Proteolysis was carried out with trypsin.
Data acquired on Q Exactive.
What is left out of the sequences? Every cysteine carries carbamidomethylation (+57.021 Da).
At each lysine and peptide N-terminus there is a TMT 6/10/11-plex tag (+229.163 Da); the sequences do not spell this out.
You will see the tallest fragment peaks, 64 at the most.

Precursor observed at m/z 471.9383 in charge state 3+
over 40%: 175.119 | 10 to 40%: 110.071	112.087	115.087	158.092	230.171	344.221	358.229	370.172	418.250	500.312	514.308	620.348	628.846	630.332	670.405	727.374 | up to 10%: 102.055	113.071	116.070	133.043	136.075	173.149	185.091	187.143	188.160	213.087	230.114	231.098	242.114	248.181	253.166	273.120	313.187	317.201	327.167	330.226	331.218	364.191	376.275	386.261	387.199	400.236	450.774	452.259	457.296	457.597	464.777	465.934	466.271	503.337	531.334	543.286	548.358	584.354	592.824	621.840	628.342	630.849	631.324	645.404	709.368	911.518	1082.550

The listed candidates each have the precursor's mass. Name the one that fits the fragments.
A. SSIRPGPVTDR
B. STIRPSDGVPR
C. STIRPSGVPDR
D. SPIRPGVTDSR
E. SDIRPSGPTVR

Option C. Matched b and y ion counts: 3 for A, 10 for B, 12 for C, 3 for D and 3 for E.

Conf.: 99%
Fragment ions: imm R-NH3 at 112.09 | y1-NH3+ at 158.09 | y1+ at 175.12 | int. PS at 185.09 | int. PD at 213.09 | whole tag at 230.17 | int. PSG at 242.11 | y2-NH3+ at 273.12 | b1+ at 317.20 | b4++ at 344.22 | y7++ at 364.19 | y3-NH3+ at 370.17 | y3+ at 387.20 | b2-H2O+ at 400.24 | b2+ at 418.25 | b7++ at 464.78 | precursor-H2O+++ at 465.93 | precursor-H2O+++ M+1 at 466.27 | a3+ at 503.34 | b8++ at 514.31 | b3+ at 531.33 | y5+ at 543.29 | b10++ at 620.35 | b4-NH3+ at 670.41 | y7-H2O+ at 709.37 | y7+ at 727.37 | b7-NH3+ at 911.52